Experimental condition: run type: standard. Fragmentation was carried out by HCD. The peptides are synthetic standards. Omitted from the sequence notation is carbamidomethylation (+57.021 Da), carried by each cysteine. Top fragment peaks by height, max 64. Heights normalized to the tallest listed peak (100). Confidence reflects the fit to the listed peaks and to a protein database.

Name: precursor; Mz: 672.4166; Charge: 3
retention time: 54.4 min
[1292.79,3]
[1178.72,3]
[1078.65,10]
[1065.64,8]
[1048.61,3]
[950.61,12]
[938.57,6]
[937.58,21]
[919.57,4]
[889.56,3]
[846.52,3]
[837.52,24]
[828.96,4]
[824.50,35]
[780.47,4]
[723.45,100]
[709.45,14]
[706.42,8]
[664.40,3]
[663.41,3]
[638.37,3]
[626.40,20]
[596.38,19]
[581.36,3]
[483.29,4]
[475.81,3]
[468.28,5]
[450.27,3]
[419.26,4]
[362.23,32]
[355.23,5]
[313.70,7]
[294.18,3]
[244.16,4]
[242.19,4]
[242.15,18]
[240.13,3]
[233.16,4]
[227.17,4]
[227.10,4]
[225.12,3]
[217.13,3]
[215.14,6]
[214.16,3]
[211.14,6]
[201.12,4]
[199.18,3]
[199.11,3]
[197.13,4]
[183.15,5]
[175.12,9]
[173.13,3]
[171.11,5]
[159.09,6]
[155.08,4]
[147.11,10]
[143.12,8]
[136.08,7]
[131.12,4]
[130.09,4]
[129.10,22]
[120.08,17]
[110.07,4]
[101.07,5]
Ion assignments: 175.12 = y1 +R; 626.40 = y5; 313.70 = y5^2; 723.45 = y6 +P; 362.23 = y6^2; 824.50 = y7 +T; 937.58 = y8 +L; 1065.64 = y9 +Q; 1178.72 = y10 +L; 242.19 = b2 +KL; 483.29 = b5 +SGP; 242.15 = b5^2; 596.38 = b6 +L; 709.45 = b7 +L; 355.23 = b7^2; 837.52 = b8 +Q; 419.26 = b8^2; 950.61 = b9 +L; 475.81 = b9^2; 1078.65 = b10 +Q; 1292.79 = b12 +LT; 706.42 = y6-NH3; 919.57 = y8-H2O; 1048.61 = y9-NH3; 155.08 = internal-GP; 171.11 = internal-TP-CO; 173.13 = internal-LS-CO; 183.15 = internal-PL-CO; 197.13 = internal-LT-H2O; 199.11 = internal-TP; 199.18 = internal-LL-CO; 201.12 = internal-LS; 211.14 = internal-PL; 215.14 = internal-LT; 227.17 = internal-LL; 101.07 = immonium Q
Shortlist:
1. KLSGPLLQLQLTPPLQLR (0.99)
Calculated mass: 2014.2303 Da; Precursor error: -1.1 ppm; Intensity explained: 74%; Measured neutral mass: 2014.228 Da; Order not fixed by the main ion series: K1-L2, S3-P5, P14-L17